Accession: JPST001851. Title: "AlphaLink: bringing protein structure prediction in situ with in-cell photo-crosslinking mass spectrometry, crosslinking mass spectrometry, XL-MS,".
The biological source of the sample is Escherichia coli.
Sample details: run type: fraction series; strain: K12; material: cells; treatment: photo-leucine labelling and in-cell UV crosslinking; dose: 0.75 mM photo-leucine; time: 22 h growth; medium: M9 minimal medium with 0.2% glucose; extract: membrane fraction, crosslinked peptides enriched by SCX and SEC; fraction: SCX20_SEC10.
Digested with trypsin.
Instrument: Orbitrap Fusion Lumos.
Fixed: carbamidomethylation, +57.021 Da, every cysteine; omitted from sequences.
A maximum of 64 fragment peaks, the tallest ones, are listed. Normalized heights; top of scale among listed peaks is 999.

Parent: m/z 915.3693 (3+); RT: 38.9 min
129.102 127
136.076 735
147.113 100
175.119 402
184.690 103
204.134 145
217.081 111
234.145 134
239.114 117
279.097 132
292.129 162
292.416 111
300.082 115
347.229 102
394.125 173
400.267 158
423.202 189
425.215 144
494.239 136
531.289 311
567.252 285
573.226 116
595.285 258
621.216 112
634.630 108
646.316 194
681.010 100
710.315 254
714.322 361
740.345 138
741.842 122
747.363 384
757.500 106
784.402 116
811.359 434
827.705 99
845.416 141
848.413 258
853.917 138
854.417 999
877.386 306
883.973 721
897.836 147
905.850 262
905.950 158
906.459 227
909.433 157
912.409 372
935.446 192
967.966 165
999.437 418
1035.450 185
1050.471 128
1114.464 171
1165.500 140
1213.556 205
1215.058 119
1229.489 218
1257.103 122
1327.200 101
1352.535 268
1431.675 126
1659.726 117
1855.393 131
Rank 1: VDTHNFYGTDSDYDDSTTDTATM(ox)R (99%)
Modifications: oxidation on M23
Matched intensity: 53%
Protein match: Catecholate siderophore receptor Fiu (fiu, Q8X7W7)
Taxon: Escherichia coli
Measured neutral mass: 2743.086 Da
Identified fragments:
imm(Y)	136.076
y1+	175.119
y4-NH3++	239.114
int. DYD	394.125
y3+	423.202
y4+	494.239
y5-CH4SO+	531.289
b5+	567.252
y5+	595.285
y6-CH4SO+	646.316
y6+	710.315
b6+	714.322
y7-CH4SO+	747.363
y7+	811.359
y8-CH4SO+	848.413
b7+	877.386
y16++	905.850
y8+	912.409
y9-CH4SO+	935.446
y9+	999.437
b9+	1035.450
y10-CH4SO+	1050.471
y10+	1114.464
y11-CH4SO+	1165.500
y11+	1229.489
b12+	1352.535